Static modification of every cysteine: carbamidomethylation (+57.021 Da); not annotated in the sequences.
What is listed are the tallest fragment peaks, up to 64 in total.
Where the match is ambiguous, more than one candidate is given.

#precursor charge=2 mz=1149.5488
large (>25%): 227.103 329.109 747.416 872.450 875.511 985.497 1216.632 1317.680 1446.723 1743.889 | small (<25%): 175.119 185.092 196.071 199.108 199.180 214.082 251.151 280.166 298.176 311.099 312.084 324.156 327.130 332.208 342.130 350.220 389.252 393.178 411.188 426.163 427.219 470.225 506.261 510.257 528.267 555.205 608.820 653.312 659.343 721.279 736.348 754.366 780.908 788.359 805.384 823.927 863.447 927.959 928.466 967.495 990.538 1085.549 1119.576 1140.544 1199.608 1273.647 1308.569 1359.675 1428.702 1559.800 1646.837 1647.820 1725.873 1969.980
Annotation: 175.12 y(1), 389.25 y(3), 747.42 y(6), 875.51 y(7), 990.54 y(8), 1119.58 y(9), 1216.63 y(10), 608.82 y(10) 2+, 1317.68 y(11), 659.34 y(11) 2+, 1446.72 y(12), 1559.80 y(13), 1646.84 y(14), 823.93 y(14) 2+, 1743.89 y(15), 872.45 y(15) 2+, 1969.98 y(17), 985.50 y(17) 2+, 214.08 b(2), 329.11 b(3), 426.16 b(4), 555.21 b(5), 1308.57 b(12), 1199.61 y(10)-NH3, 1428.70 y(12)-H2O, 1725.87 y(15)-H2O, 863.45 y(15)-H2O 2+, 927.96 y(16)-H2O 2+, 928.47 y(16)-NH3 2+, 196.07 b(2)-H2O, 311.10 b(3)-H2O, 312.08 b(3)-NH3, 721.28 b(7)-H2O, 1140.54 p-H2O 2+, 185.09 internal PS, 199.11 internal TP, 227.10 internal PE, 280.17 internal PSI-H2O, 298.18 internal PSI, 324.16 internal PEP, 342.13 internal DPE, 411.19 internal PEPS, 427.22 internal EPSI, 470.23 internal PEDK, 528.27 internal PSIET, 653.31 internal PEPSIE
Call: (ac)-NGDPEPSIETPEDKPNFTLR
P(correct): 0.75
Other candidates: none of these (confidence 0.25)
Neutral mass: 2297.083 Da

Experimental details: Species: Prevotella intermedia ATCC 25611 = DSM 20706. Recorded for this sample: strain: ATCC 25611. Protease for the digest: trypsin. Recorded on Orbitrap Fusion Lumos.